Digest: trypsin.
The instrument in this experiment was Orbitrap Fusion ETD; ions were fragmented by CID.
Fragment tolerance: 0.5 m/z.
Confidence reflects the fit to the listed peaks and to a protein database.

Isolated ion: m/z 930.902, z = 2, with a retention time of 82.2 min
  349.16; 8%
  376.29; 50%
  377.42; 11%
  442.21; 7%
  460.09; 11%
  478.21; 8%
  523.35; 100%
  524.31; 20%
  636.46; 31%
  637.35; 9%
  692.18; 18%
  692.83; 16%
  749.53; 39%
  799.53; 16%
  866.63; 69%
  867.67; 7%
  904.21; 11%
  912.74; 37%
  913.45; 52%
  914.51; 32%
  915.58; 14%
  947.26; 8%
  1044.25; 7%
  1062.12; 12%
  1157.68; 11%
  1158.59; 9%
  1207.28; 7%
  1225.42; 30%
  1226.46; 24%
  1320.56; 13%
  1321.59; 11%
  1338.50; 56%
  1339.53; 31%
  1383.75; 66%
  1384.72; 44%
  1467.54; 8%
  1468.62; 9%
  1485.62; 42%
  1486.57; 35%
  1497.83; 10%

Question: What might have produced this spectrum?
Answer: [Acetyl]-SSM[Oxidation]NPEY[Phospho]DYLFK[TMT6plex]
How sure: 99%
Competing matches: nothing close

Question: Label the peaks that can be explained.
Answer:
376.29	y1
377.42	y1 13C
460.09	b4-H2O
478.21	b4
523.35	y2
524.31	y2 13C
636.46	y3
637.35	y3 13C
749.53	y9^2
799.53	y4
866.63	y11^2
947.26	b7
1044.25	b8-H2O
1157.68	y6
1158.59	y6 13C
1207.28	b9-H2O
1225.42	b9
1226.46	b9 13C
1320.56	b10-H2O
1321.59	b10-H2O 13C
1338.50	b10
1339.53	b10 13C
1383.75	y8
1384.72	y8 13C
1467.54	b11-H2O
1468.62	b11-NH3
1485.62	b11
1486.57	b11 13C
1497.83	y9

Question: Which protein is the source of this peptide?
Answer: Ras-related protein Rab-1A (RAB1A, P62820), residues 2 to 13.

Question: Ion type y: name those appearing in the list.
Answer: y1, y2, y3, y4, y6, y8, y9 and y11.

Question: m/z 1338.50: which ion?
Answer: The signal at m/z 1338.50 is annotated b10: the first 10 residues (SSMNPEYDYL), charge 1+.